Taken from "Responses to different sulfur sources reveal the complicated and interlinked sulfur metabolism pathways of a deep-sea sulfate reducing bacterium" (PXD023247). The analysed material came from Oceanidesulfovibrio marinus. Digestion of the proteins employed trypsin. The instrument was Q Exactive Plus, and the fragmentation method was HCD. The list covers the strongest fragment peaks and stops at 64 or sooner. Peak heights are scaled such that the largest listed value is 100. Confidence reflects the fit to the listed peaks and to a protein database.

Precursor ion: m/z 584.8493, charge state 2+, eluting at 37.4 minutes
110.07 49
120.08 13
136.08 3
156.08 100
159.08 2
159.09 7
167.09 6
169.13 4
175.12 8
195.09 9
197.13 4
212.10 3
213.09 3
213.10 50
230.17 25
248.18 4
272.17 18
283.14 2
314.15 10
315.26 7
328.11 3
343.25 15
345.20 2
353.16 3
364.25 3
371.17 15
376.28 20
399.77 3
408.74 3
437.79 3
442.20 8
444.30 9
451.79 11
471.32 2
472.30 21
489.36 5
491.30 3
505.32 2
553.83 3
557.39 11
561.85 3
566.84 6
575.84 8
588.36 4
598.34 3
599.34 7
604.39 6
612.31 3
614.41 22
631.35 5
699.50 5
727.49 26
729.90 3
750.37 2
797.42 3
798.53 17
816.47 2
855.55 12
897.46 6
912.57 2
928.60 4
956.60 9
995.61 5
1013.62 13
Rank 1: [TMT6plex]-ITLGLAGTGH (prob. 99%)
PTMs: a TMT 6/10/11-plex tag on the N-terminus | Molecular formula: C49[13C]4H90N13[15N]O15 | Precursor mass error: +2.2 ppm | Share of listed intensity explained: 67% | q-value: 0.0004 | Order not shown by the fragments: none
Ions assigned: 110.07 = immonium H, 156.08 = y1, 159.08 = int(GT), 195.09 = y2-H2O, 213.10 = y2, 230.17 = whole tag, 314.15 = y3, 315.26 = a1, 343.25 = b1, 353.16 = y4-H2O, 371.17 = y4, 442.20 = y5, 444.30 = b2, 557.39 = b3, 575.84 = p-H2O 2+, 612.31 = y7, 614.41 = b4, 699.50 = a5, 727.49 = b5, 798.53 = b6, 855.55 = b7, 928.60 = a8, 956.60 = b8, 995.61 = b9-H2O, 1013.62 = b9